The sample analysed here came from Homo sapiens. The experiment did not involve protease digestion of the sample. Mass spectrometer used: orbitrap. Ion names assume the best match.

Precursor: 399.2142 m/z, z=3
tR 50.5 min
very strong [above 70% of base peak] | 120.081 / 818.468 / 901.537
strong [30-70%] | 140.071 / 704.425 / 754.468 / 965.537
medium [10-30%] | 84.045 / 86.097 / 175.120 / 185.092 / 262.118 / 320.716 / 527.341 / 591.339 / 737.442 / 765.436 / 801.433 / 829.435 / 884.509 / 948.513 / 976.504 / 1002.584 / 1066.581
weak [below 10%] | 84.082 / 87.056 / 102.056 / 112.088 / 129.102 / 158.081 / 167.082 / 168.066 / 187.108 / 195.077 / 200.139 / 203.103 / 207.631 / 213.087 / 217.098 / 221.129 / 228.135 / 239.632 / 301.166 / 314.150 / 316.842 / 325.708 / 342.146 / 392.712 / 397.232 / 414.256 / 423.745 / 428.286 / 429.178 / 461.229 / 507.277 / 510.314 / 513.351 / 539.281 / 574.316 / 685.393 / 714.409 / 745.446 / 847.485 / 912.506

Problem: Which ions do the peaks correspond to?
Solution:
ion	m/z
immonium E-18	84.05
immonium L/I	86.10
immonium N	87.06
a1	102.06
immonium R-17	112.09
immonium F	120.08
y1	175.12
internal NI-28	200.14
a2	203.10
y3-64^2+	207.63
b2-18	213.09
internal NI	228.14
y3^2+	239.63
internal FN	262.12
y3-64	414.26
y3-17	461.23
y4-64	527.34
y4-17	574.32
y4	591.34
y5	704.43
y6-64	754.47
y6	818.47
y7-64	901.54
y7-17	948.51
y7	965.54
y8-64	1002.58
y8	1066.58

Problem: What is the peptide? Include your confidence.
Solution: ETFNIIM[Oxidation]RR - 0.99

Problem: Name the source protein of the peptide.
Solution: RNA helicase aquarius (AQR, O60306), residues 651 to 659.

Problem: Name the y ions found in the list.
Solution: y1, y3, y4, y5, y6, y7 and y8.

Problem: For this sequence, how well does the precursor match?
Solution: That is an error of +2.4 ppm, since the calculated m/z is 399.2133.

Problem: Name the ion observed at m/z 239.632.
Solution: m/z 239.632: y3^2+, the last 3 residues (MRR), charge 2+.